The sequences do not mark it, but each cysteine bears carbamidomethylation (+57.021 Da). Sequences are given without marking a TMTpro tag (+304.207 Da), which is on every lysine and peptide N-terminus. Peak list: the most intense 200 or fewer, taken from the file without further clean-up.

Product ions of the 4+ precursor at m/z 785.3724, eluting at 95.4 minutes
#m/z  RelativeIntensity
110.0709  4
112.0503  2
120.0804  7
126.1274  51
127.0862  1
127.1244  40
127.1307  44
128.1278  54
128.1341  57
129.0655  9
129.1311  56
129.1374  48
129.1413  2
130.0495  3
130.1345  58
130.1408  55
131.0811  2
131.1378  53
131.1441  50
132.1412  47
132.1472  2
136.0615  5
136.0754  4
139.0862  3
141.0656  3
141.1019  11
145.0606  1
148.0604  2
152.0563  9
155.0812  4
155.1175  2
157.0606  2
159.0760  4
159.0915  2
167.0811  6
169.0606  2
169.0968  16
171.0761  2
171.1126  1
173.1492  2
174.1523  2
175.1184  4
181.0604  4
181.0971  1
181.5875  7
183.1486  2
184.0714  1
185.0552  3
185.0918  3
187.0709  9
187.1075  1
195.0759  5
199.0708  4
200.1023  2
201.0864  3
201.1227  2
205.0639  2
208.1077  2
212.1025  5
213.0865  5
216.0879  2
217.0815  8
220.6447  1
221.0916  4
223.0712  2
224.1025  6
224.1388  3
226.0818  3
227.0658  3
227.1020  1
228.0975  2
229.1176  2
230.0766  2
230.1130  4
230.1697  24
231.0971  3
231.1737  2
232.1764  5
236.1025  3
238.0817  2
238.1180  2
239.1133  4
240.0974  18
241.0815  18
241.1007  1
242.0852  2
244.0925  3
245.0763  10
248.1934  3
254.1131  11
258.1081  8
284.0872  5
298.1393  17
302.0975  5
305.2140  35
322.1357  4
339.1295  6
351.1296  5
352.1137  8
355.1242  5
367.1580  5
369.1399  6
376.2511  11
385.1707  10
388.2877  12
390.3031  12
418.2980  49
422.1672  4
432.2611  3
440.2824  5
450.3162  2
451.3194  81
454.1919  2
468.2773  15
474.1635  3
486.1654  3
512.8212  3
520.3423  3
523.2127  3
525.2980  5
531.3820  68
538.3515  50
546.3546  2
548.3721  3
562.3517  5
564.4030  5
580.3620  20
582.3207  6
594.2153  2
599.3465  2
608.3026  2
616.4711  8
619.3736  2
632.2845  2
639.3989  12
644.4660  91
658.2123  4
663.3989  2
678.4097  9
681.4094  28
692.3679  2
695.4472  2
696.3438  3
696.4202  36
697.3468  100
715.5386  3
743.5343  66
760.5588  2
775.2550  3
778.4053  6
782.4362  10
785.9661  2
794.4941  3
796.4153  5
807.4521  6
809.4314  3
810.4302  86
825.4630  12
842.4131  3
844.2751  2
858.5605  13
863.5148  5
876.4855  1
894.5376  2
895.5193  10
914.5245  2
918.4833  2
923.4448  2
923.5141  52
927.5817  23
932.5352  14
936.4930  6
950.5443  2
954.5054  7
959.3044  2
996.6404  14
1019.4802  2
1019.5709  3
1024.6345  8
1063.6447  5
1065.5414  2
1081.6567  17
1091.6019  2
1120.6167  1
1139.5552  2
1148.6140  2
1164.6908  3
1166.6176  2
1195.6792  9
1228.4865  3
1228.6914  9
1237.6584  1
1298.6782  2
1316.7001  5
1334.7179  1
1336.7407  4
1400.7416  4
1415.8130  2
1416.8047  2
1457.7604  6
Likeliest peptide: ILLVDS(ph)PGM(ox)GDGEDEQQEEGTSK
Confidence: 99%
Mods: phosphorylation on S6 and oxidation on M9 | Molecular formula: C115[13C]14H211N28[15N]4O53PS | Calculated monoisotopic mass: 3137.4609 Da | Matched intensity: 61% | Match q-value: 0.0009 | Protein: General transcription factor 3C polypeptide 4 (Gtf3c4, Q8BMQ2) | Location: 602-624 | Taxon: Mus musculus | Residues the ladder does not order: S6-Q17
Fragment assignments:
126.1274 tag reporter
127.0862 int PG-CO
127.1244 tag reporter
127.1307 tag reporter
128.1278 tag reporter
128.1341 tag reporter
129.1311 tag reporter
129.1374 tag reporter
129.1413 tag reporter
130.1345 tag reporter
130.1408 tag reporter
131.0811 int GT-CO
131.1378 tag reporter
131.1441 tag reporter
132.1412 tag reporter
132.1472 tag reporter
141.0656 int GT-H2O
155.0812 int PG
159.0760 int GT
169.0606 int GE-H2O
187.0709 int GE
205.0639 int GM(ox)
217.0815 int ED-CO
227.0658 int ED-H2O
230.0766 int GDG
230.1130 int EQ-CO
240.0974 int EQ-H2O
241.1007 int EQ-H2O isotope
245.0763 int ED
258.1081 int EQ
284.0872 int DGE-H2O
302.0975 int DGE
305.2140 tag ion
390.3031 a1
418.2980 b1
451.3194 y1
474.1635 int PGM(ox)GD
520.3423 y2-H2O
531.3820 b2
538.3515 y2
616.4711 a3
639.3989 y3
644.4660 b3
678.4097 y4-H2O
696.4202 y4
715.5386 a4
743.5343 b4
807.4521 y5-H2O
825.4630 y5
858.5605 b5
927.5817 b6-H3PO4
936.4930 y6-H2O
954.5054 y6
1024.6345 b7-H3PO4
1065.5414 y7-NH3
1081.6567 b8-H3PO4
1228.6914 b9-H3PO4
1400.7416 b11-H3PO4
1457.7604 b12-H3PO4

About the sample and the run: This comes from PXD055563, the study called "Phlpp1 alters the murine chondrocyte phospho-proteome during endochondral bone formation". Species: Mus musculus. Recorded for this sample: material: chondrocytes; extract: phosphopeptide enriched (Fe-NTA); fraction: 07. Enzyme used for proteolysis: trypsin. Instrument = Orbitrap Fusion Lumos.